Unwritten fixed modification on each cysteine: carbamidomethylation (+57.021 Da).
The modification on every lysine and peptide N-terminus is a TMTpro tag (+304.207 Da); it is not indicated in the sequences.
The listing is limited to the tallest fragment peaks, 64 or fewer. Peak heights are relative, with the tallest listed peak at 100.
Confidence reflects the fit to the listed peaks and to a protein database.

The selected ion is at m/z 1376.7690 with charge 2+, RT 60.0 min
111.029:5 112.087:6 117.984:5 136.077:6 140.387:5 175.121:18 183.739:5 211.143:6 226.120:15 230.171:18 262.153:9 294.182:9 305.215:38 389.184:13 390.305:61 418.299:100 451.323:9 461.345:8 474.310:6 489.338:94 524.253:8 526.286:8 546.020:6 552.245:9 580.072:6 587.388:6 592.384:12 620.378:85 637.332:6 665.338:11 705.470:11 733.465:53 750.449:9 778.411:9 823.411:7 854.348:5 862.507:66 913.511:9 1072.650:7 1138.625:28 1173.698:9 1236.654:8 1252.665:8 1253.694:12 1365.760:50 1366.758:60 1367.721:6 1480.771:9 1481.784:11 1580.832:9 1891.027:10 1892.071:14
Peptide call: IAMLEPLTVDLNPQYYLLVSR (confidence 0.99)
Mods: only the fixed ones
Precursor mass error: +1.0 ppm
Backbone bonds with an ion: 17 of 20
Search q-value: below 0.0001
Source protein: KIF-binding protein (Kifbp, Q6ZPU9)
Assigned peaks: 418.30 [b1] | 489.34 [b2] | 620.38 [b3] | 862.51 [b5] | 390.31 [a1] | 1366.76 [y11 isotope] | 733.47 [b4] | 1365.76 [y11] | 305.22 [whole tag] | 1138.63 [y9] | 175.12 [y1] | 226.12 [internal PQ] | 389.18 [internal PQY] | 592.38 [a3] | 1481.78 [y12 isotope] | 705.47 [a4] | 1891.03 [y16] | 778.41 [internal PQYYLL] | 1480.77 [y12] | 552.25 [internal PQYY] | 262.15 [y2] | 1173.70 [b8] | 750.45 [y6] | 913.51 [y7] | 526.29 [internal PLTVD] | 1252.67 [y10] | 461.35 [a2] | 1072.65 [b7] | 112.09 [immonium R-NH3] | 136.08 [immonium Y] | 474.31 [y4] | 211.14 [internal PL] | 587.39 [y5]

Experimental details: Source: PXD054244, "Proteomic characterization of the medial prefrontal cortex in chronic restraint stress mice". The sample was taken from Mus musculus. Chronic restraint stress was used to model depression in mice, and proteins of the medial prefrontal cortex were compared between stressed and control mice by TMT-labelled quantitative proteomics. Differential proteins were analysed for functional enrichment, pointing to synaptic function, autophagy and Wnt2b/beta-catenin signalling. Sample conditions: material: medial prefrontal cortex. The peptides result from digestion with trypsin. Instrument | Orbitrap Fusion Lumos.